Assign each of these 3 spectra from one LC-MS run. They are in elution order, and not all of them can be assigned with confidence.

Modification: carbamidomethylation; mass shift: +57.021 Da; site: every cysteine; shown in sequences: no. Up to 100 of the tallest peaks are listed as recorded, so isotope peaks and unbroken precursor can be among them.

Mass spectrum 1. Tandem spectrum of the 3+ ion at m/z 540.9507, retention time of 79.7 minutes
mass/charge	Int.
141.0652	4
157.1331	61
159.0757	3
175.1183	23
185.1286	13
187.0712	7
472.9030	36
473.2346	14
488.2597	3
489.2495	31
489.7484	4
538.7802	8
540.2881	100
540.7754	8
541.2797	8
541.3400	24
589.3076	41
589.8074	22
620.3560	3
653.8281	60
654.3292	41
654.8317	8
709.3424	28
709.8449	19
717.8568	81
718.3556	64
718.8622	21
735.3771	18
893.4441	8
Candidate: ALQETVAFRDQQGR via the M+2 peak
Confidence: very high
Ion assignments:
175.1183: y1
488.2597: y4
489.2495: y8++
538.7802: y9++
589.3076: y10++
653.8281: y11++
717.8568: y12++
185.1286: b2
709.3424: y12-NH3++
157.1331: a2
489.7484: y8++ isotope
589.8074: y10++ isotope
654.3292: y11++ isotope
654.8317: y11++ 2nd isotope
709.8449: y12-NH3++ isotope
718.3556: y12++ isotope
718.8622: y12++ 2nd isotope

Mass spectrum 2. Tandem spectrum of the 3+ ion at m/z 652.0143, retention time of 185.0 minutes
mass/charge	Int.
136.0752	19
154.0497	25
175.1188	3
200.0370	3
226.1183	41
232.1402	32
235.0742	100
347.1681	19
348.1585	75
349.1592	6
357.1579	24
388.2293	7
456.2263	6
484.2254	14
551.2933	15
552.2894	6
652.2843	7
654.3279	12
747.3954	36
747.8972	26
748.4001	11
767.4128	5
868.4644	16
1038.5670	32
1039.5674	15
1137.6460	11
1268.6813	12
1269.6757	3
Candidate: SM(ox)ILPQMVGLTIAVHN(deam)GR
Confidence: very high
Precursor error: +1.8 ppm
Ion assignments:
175.1188: y1
232.1402: y2
347.1681: y3
484.2254: y4
654.3279: y6
767.4128: y7
868.4644: y8
1038.5670: y10
1137.6460: y11
1268.6813: y12
747.3954: y14++
235.0742: b2
348.1585: b3
226.1183: int(PQ)
357.1579: int(PQM)
456.2263: int(PQMV)
349.1592: b3 isotope
747.8972: y14++ isotope
748.4001: y14++ 2nd isotope
1039.5674: y10 isotope
1269.6757: y12 isotope

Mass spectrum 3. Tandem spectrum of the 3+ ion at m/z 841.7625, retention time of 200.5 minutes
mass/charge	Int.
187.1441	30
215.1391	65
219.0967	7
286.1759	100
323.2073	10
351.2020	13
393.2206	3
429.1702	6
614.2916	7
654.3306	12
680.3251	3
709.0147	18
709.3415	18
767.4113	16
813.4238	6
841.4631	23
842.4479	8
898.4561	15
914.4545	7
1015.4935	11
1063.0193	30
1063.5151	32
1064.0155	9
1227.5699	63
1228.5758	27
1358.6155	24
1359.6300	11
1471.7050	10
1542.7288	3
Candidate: TLALPGPVTMAIMPDTPHATDFAR
Confidence: low
Not ruled out: TLALPGPVTMAIMPDTPHASEFAR (low)
The evidence is split between these peptides.
Ion assignments (best match):
393.2206: y3
680.3251: y6
914.4545: y8
1015.4935: y9
1227.5699: y11
614.2916: y11++
1358.6155: y12
1471.7050: y13
1542.7288: y14
1063.0193: y20++
215.1391: b2
286.1759: b3
187.1441: a2
351.2020: int(PGPV)
1063.5151: y20++ isotope
1064.0155: y20++ 2nd isotope
1228.5758: y11 isotope
1359.6300: y12 isotope

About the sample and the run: Sample: Pseudomonas putida KT2440. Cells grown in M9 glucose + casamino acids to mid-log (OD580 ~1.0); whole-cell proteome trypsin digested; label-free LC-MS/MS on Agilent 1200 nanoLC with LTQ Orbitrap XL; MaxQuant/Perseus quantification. Recorded for this sample: strain: PaW85 (KT2440 isogenic); material: whole cells; genotype: wild type; medium: M9 glucose + casamino acids; time: mid-log phase. The proteins were cleaved with trypsin. The spectra were recorded on LTQ Orbitrap XL.